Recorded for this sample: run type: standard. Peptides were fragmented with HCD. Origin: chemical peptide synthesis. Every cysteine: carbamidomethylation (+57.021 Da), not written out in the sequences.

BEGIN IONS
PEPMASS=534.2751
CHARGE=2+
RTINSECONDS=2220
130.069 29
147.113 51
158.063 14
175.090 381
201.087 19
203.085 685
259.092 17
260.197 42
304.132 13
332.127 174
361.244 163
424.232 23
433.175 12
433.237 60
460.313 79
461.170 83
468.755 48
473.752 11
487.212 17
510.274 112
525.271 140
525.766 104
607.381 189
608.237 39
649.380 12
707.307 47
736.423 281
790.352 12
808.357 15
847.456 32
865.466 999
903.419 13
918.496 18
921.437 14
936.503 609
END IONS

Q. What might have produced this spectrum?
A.
* MAEEFVTLK: 0.99

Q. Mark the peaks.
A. 147.113 = y1 +K | 260.197 = y2 +L | 361.244 = y3 +T | 460.313 = y4 +V | 607.381 = y5 +F | 736.423 = y6 +E | 865.466 = y7 +E | 433.237 = y7(2+) | 936.503 = y8 +A | 468.755 = y8(2+) | 203.085 = b2 +MA | 332.127 = b3 +E | 461.170 = b4 +E | 608.237 = b5 +F | 707.307 = b6 +V | 808.357 = b7 +T | 921.437 = b8 +L | 847.456 = y7-H2O | 424.232 = y7-H2O(2+) | 918.496 = y8-H2O | 903.419 = b8-H2O | 175.090 = a2 | 304.132 = a3 | 433.175 = a4 | 525.271 = prec-H2O(2+) | 525.766 = prec-NH3(2+) | 201.087 = int. AE | 259.092 = int. EE

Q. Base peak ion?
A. At m/z 865.466: y7, corresponding to the last 7 residues (EEFVTLK), charge 1+.

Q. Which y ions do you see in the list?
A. y1, y2, y3, y4, y5, y6, y7 and y8.